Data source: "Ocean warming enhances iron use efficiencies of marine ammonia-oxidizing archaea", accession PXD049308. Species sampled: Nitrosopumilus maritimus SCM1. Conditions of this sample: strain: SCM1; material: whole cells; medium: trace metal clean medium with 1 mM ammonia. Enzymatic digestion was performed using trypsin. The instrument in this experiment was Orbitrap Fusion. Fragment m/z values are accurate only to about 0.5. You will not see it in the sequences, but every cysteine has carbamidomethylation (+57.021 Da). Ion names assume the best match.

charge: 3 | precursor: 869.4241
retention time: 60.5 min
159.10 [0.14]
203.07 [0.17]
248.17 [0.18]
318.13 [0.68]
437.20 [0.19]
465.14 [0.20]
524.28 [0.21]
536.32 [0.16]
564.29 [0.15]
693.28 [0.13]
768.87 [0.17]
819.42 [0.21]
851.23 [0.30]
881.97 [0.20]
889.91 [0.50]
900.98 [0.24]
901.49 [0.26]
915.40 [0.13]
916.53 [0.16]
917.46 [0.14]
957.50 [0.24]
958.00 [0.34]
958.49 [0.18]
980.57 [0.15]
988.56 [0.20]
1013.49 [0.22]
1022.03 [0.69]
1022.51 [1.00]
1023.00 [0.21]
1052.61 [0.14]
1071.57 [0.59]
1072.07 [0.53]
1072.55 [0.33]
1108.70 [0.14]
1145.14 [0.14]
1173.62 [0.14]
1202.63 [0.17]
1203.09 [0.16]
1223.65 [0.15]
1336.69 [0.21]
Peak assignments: y(2) +TK = 248.17 | y(4) +FE = 524.28 | y(8) = 980.57 | y(9) +K = 1108.70 | y(10) +D = 1223.65 | y(13)^2 +DVV = 768.87 | y(14)^2 +T = 819.42 | y(15)^2 +Y = 900.98 | y(16)^2 +L = 957.50 | y(17)^2 +E = 1022.51 | y(18)^2 +V = 1071.57 | y(19)^2 +F = 1145.14 | y(20)^2 +D = 1202.63 | b(2) +SD = 203.07 | b(3) +D = 318.13 | b(4) +F = 465.14 | b(5) +V = 564.29 | b(6) +E = 693.28 | a(4) = 437.20 | y(17)-17^2 or y(17)-18^2 = 1013.49
Suggested sequence: SDDFVELYTDVVDKTQQVFETK
How sure: 99%
Formula: C116H176N26O42; Share of listed intensity explained: 51%; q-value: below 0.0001; Protein: Serine--pyruvate transaminase (Nmar_1731, A9A2V0); Protein positions: 30-51; Species: Nitrosopumilus maritimus; Neutral mass: 2605.250 Da